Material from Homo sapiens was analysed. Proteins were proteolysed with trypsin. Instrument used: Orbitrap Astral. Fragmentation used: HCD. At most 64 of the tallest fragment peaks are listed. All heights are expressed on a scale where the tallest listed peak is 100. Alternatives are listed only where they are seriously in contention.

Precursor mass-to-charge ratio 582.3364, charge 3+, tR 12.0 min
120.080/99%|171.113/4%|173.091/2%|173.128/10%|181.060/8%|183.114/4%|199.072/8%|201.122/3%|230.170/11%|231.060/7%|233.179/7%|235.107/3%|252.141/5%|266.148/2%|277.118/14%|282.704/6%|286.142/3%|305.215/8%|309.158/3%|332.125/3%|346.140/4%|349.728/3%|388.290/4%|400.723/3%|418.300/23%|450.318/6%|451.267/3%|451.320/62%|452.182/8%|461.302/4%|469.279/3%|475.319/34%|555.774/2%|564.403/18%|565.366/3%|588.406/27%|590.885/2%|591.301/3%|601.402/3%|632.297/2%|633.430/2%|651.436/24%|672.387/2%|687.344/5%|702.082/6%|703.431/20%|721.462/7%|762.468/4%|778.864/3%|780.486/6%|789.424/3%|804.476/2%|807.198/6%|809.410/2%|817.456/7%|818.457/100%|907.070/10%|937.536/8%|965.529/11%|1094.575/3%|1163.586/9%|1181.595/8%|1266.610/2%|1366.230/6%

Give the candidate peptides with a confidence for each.
(+304.21)-LGLDDFESLK(+304.21)
Reliability: 99%

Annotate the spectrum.
mz,ion
451.320,y1
564.403,y2
282.704,y2^2
651.436,y3
780.486,y4
418.300,b1
475.319,b2
588.406,b3
703.431,b4
818.457,b5
965.529,b6
1094.575,b7
1181.595,b8
633.430,y3-H2O
762.468,y4-H2O
1163.586,b8-H2O
937.536,a6
171.113,int. GL
173.128,int. SL-CO
183.114,int. SL-H2O
201.122,int. SL
231.060,int. DD
277.118,int. FE
286.142,int. GLD
120.080,Imm-F
305.215,cleaved tag

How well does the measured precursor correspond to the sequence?
That is an error of -1.7 ppm, since the calculated m/z is 582.3374.

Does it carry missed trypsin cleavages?
Zero missed sites.